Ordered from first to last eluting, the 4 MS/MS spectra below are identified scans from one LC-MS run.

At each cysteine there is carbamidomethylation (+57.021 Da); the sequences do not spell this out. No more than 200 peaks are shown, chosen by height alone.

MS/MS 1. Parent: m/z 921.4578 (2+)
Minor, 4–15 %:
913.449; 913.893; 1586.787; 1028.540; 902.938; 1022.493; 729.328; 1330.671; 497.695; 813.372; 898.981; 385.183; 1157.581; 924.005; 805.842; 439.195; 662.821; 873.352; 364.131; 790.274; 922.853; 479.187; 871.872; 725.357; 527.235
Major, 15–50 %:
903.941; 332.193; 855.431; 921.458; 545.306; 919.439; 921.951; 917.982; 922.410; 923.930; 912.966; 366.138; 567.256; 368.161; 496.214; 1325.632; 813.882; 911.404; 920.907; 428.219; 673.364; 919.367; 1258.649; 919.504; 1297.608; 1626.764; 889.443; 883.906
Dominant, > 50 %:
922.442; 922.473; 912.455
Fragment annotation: 912.46 precursor-H2O++, 332.19 y(3), 921.46 precursor++, 545.31 y(5), 567.26 b(5)-NH3, 368.16 b(3)-NH3, 496.21 b(4)-NH3, 673.36 y(6), 1258.65 y(11), 1297.61 b(11), 1028.54 y(9), 385.18 b(3), 1157.58 y(10)
Candidate: QQQQATENQLQNVGQK
Estimated confidence: 0.90
Competing matches: none in contention
Theoretical neutral mass: 1840.9028 Da
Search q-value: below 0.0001

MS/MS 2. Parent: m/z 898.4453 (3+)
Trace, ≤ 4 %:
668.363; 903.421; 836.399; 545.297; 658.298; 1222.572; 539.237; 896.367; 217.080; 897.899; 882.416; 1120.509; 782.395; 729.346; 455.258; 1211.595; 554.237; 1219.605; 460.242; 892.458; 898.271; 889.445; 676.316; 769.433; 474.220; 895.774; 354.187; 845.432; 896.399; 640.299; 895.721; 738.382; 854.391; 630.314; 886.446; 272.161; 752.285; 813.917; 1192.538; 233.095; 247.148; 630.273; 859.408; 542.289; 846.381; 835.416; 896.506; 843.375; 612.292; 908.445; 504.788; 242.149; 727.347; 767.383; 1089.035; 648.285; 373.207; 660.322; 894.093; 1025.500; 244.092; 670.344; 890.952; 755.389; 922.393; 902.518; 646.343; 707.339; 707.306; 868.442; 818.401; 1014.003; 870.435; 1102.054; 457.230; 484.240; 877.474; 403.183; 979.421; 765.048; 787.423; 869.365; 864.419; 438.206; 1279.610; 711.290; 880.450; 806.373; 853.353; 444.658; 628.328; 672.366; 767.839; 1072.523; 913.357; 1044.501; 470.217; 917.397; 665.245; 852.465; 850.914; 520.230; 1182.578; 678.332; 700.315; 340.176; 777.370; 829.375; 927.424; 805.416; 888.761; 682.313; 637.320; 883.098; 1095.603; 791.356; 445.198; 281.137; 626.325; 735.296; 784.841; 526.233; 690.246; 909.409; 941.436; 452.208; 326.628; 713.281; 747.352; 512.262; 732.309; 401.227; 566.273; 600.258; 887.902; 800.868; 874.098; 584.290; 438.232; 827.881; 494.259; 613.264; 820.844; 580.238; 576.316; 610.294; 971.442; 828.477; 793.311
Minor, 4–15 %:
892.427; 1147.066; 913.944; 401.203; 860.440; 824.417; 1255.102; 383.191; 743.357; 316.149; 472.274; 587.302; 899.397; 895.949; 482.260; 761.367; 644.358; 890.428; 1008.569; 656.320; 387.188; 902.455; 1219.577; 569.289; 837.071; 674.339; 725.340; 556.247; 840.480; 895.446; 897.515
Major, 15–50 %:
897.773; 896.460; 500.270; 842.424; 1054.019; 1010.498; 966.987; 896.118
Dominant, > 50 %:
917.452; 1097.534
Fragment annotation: 917.45 y(19)++, 1097.53 y(23)++, 500.27 b(5), 842.42 b(9)-H2O, 1054.02 y(22)++, 1010.50 y(21)++, 966.99 y(20)++, 1147.07 y(24)++, 401.20 b(4), 860.44 b(9), 1255.10 y(26)++, 383.19 b(4)-H2O, 743.36 b(8)-H2O, 316.15 internal SEV, 472.27 a(5), 587.30 b(6), 482.26 b(5)-H2O, 761.37 b(8), 644.36 y(6), 1008.57 y(10), 656.32 b(7)-H2O, 569.29 b(6)-H2O, 837.07 y(26)+++, 674.34 b(7), 840.48 y(8), 217.08 internal SE, 1211.60 y(25)++, 738.38 y(15)-H2O++, 272.16 b(3), 843.38 b(18)++, 908.45 y(19)-H2O++, 504.79 y(10)++, 1089.04 y(23)-NH3++, 373.21 a(4), 1025.50 b(22)++, 244.09 internal GDA, 646.34 a(7), 403.18 internal SEVS, 1182.58 b(13)-H2O, 927.42 b(20)++, 1095.60 y(11), 747.35 b(16)-H2O++
Candidate: ALSEVSSSVPGDASSHSSPAPVPTVEAK
Estimated confidence: 0.90
Competing matches: none in contention
Theoretical neutral mass: 2692.3192 Da
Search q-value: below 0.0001

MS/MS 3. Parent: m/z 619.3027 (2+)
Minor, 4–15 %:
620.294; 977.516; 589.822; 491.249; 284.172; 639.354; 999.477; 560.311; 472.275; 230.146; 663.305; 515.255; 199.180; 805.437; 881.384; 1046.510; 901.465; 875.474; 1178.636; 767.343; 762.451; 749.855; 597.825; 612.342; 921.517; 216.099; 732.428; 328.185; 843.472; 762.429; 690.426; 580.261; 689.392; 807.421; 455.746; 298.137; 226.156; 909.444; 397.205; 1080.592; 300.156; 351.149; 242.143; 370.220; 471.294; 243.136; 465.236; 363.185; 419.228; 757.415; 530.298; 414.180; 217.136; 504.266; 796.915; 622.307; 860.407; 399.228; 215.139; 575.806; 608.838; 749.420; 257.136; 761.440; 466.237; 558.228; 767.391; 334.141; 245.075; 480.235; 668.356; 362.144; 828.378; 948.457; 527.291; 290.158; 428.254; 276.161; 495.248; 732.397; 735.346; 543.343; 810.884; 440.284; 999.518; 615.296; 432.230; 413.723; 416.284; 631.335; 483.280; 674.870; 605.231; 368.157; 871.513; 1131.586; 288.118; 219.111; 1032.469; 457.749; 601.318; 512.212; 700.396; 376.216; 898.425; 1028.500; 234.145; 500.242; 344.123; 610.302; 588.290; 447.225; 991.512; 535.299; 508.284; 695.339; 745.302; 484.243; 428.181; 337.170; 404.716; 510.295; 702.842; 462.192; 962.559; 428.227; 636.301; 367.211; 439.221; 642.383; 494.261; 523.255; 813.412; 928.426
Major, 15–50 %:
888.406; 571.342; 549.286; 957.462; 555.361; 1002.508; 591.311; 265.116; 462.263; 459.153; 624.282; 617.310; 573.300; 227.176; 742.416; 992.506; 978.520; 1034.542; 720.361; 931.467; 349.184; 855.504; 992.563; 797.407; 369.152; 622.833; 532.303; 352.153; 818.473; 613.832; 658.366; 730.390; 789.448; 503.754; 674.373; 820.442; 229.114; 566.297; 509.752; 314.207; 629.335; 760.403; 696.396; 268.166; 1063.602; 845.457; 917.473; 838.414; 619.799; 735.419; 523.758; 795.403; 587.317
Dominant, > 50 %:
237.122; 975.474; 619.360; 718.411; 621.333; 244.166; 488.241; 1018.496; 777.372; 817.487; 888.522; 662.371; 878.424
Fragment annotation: 662.37 y(6), 549.29 y(5), 462.26 y(4), 459.15 b(4)-H2O, 977.52 y(9), 363.19 y(3), 761.44 y(7), 558.23 b(5)-H2O, 334.14 a(3), 362.14 b(3), 234.15 y(2), 344.12 b(3)-H2O, 610.30 precursor-H2O++
Candidate: EMTDVLSVESK
Estimated confidence: 0.90
Competing matches: none in contention
Theoretical neutral mass: 1236.5908 Da
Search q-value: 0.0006
Taxon: Arabidopsis thaliana

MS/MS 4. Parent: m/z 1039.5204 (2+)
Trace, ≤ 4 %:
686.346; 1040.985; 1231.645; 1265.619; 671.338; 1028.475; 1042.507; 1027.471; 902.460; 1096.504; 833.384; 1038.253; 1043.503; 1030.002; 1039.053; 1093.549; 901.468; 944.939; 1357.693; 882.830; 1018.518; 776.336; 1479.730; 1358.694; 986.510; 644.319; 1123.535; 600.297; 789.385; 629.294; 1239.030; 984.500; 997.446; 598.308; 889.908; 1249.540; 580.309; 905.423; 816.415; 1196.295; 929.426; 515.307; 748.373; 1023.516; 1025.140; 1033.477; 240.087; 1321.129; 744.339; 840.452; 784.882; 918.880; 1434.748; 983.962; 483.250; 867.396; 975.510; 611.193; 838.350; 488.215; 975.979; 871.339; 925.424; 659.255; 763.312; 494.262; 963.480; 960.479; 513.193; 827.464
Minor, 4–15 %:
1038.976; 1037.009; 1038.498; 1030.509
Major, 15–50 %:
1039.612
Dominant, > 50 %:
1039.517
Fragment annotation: 1039.52 precursor++, 1030.51 precursor-H2O++, 671.34 b(8), 644.32 y(5), 600.30 b(7), 984.50 b(11), 1023.52 y(8), 1434.75 b(15)
Candidate: IGSEGGVALAEALEHCSHLK
Estimated confidence: 0.90
Competing matches: none in contention
Theoretical neutral mass: 2077.0262 Da
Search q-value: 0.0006

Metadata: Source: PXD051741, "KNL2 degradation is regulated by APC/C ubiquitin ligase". Taxonomy: Arabidopsis thaliana. The digesting enzyme was trypsin. The instrument was maXis.